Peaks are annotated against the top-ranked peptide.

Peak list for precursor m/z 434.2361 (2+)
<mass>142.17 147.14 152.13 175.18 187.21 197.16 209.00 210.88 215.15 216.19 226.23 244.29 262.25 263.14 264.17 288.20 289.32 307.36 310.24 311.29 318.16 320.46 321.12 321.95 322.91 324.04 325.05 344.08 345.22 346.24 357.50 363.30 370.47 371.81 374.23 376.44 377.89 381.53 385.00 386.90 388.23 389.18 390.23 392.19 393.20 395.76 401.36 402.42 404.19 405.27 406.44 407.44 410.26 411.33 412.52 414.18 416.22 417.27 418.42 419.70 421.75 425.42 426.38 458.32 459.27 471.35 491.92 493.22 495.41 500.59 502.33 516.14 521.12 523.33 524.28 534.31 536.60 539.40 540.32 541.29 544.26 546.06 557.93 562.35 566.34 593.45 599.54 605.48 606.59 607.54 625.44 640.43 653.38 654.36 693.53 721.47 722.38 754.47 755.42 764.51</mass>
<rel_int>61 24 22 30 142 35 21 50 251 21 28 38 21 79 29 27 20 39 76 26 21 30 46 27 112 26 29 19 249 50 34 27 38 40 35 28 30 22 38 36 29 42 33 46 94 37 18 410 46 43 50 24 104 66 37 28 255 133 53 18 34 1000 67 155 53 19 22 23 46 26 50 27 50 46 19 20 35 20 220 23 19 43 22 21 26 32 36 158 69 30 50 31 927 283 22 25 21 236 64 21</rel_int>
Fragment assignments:
147.14 y1
262.25 y2
393.20 y3
540.32 y4
653.38 y5
754.47 y6
215.15 b2
721.47 b6
197.16 b2-H2O
310.24 b3-H2O
187.21 a2
425.42 prec-H2O²⁺
541.29 y4 isotope
654.36 y5 isotope
755.42 y6 isotope
Proposed peptide: ITLFMDK
Match confidence: 99%
Modified residues: none
Chemical formula: C40H66N8O11S
Matched intensity: 45%
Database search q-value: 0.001
Measured neutral mass: 866.458 Da
Order not shown by the fragments: none

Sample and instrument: The sample under study is from Clostridioides difficile 050-P50-2011. Conditions of this sample: material: cells (cytoplasmic proteome); genotype: wild type; treatment: high iron; dose: 15 µM iron; time: exponential growth phase; medium: Clostridium difficile minimal medium (CDMM). Digested with trypsin. The spectra come from LTQ Orbitrap Elite, and fragmentation was by CID. Fragment masses are of low resolution, good to about 0.5 m/z.